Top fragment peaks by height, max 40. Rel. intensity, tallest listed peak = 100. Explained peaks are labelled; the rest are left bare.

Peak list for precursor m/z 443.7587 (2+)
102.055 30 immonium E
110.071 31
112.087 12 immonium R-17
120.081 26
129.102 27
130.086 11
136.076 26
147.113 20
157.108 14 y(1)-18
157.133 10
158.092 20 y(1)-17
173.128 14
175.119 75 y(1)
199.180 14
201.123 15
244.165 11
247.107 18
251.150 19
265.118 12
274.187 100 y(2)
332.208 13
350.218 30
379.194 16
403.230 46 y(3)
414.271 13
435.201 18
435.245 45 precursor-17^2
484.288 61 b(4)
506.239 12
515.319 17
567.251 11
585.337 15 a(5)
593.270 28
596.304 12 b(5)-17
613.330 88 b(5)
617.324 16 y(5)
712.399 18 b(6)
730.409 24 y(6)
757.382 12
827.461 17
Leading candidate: RIVDEVR (0.99)
PTMs: none | Monoisotopic mass: 885.5032 Da | Error: -0.4 ppm | Share of listed intensity explained: 57% | Bond coverage: 5 of 6 | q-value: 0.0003 | Observed mass: 885.503 Da

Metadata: Proteolytic enzyme: trypsin. For these measurements the instrument was Orbitrap Exploris 480 and fragmentation was done by HCD.